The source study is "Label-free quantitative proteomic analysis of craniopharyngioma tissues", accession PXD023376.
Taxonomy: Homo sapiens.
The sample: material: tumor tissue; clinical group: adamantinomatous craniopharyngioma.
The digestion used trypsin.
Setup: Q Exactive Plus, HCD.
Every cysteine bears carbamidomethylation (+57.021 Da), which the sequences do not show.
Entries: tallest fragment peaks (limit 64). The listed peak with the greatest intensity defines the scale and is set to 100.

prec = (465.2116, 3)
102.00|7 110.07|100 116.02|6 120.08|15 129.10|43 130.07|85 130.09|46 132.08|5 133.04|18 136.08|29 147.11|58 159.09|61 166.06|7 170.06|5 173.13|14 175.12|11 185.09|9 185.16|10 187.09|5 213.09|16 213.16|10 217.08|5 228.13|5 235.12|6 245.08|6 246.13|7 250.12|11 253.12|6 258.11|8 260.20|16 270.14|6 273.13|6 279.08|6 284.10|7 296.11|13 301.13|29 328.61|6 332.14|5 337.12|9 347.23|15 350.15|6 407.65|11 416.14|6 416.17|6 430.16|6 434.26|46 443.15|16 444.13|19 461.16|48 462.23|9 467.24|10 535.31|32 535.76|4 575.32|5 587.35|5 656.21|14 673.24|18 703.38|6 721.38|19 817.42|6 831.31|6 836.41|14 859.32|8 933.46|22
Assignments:
147.11: y1
260.20: y2
347.23: y3
434.26: y4
535.31: y5
721.38: y6
836.41: y7
933.46: y8
467.24: y8++
535.76: y9++
461.16: b3
673.24: b5
337.12: b5++
859.32: b6
430.16: b6++
129.10: y1-H2O
130.09: y1-NH3
703.38: y6-H2O
443.15: b3-H2O
133.04: a1
296.11: a2
185.09: internal PD-CO
213.09: internal PD
235.12: internal HP
273.13: internal YH-CO
301.13: internal YH
350.15: internal HPD
110.07: immonium H
136.08: immonium Y
159.09: immonium W
Putative peptide: CYHPDWTSSIK 99%
Chemical formula: C62H88N16O19S
Precursor mass error: -0.2 ppm
Share of listed intensity explained: 68%
Backbone bonds with an ion: 9 of 10
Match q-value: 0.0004
Protein match: Immunoglobulin superfamily member 1 (IGSF1, Q8N6C5)
Residues: 1039-1049
Taxon: Homo sapiens
Measured neutral mass: 1392.613 Da
Termini: one end was not made by the enzyme
Order not fixed by the main ion series: C1-Y2